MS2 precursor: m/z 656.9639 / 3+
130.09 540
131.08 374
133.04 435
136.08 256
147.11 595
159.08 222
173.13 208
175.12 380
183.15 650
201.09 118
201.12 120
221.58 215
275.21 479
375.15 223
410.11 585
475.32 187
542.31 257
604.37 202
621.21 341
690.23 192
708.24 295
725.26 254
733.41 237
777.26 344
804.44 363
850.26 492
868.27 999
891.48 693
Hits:
- C[Pyro-carbamidomethyl]EHPNSC[Carbamidomethyl]PLSAEESIKK (prob. 0.70)
Annotated peaks:
130.09 540 y1-NH3
131.08 374 SA-CO internal
133.04 435 imm. C(cam)
136.08 256 unassigned
147.11 595 y1
159.08 222 SA internal
173.13 208 LS-CO internal
175.12 380 unassigned
183.15 650 unassigned
201.09 118 AE internal
201.12 120 LS internal
221.58 215 unassigned
275.21 479 y2
375.15 223 unassigned
410.11 585 b3
475.32 187 y4
542.31 257 y10-H2O++
604.37 202 y5
621.21 341 b5
690.23 192 b6-H2O
708.24 295 b6
725.26 254 unassigned
733.41 237 y6
777.26 344 unassigned
804.44 363 y7
850.26 492 b7-H2O
868.27 999 b7
891.48 693 y8

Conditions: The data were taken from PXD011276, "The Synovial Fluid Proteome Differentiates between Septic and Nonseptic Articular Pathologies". The analysed material came from Equus caballus. The sample: material: synovial fluid; health: healthy; collection: post mortem, abattoir; extract: ProteoMiner low-abundance protein enrichment, on-bead tryptic digest. Digestion: trypsin. The measurements were made on Q Exactive.